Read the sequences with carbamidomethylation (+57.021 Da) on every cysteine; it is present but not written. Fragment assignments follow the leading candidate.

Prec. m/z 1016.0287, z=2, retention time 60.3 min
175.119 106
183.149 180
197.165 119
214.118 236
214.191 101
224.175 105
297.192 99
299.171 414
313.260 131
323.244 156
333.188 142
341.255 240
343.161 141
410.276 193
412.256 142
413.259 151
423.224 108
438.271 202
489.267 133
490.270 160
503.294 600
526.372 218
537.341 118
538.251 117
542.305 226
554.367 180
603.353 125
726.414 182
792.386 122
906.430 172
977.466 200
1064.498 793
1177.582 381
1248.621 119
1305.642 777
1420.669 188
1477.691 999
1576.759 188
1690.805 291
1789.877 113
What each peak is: 1477.691 = y16; 1064.498 = y11; 1305.642 = y14; 503.294 = y5; 1177.582 = y12; 1690.805 = y18; 341.255 = b3; 214.118 = VN internal; 526.372 = a5; 438.271 = b4-NH3; 977.466 = y10; 1420.669 = y15; 1576.759 = y17; 726.414 = b7; 554.367 = b5; 906.430 = y9; 323.244 = b3-H2O; 333.188 = y3; 313.260 = a3; 792.386 = y8; 1248.621 = y13; 537.341 = b5-NH3; 1789.877 = y19; 175.119 = y1; 224.175 = b2-H2O; 214.191 = a2
Best hit: KIVNVGDGAISANSSDAVTGR
Estimated probability: 99%
Modified residues: none
Chemical formula: C83H143N27O32
Mass error: +1.8 ppm
Matched intensity: 75%
Backbone bonds with an ion: 15 of 20
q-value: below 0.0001
Protein's organism: Fusobacterium nucleatum

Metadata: organism=Fusobacterium nucleatum subsp. nucleatum ATCC 23726. Sample conditions: strain: ATCC 23726; material: cells; genome: NZ_CP028109.1. Protease for the digest: trypsin. Spectra were recorded on Orbitrap Fusion using HCD fragmentation.